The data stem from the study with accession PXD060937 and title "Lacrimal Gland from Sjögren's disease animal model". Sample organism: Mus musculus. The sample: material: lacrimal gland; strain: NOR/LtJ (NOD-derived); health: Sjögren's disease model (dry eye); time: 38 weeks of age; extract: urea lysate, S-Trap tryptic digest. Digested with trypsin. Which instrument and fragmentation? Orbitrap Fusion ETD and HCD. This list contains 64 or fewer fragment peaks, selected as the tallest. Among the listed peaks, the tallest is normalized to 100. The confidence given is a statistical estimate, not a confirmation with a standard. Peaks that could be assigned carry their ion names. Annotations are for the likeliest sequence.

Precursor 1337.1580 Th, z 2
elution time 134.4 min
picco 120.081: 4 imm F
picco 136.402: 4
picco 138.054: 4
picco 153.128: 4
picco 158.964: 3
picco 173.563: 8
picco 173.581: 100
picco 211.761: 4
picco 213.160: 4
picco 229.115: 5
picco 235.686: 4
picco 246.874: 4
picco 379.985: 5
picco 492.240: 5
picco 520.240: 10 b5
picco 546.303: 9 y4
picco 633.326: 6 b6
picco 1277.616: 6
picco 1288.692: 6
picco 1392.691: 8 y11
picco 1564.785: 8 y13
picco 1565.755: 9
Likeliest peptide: SDLGFITFDITADLENIFDWNVK
Estimated confidence: low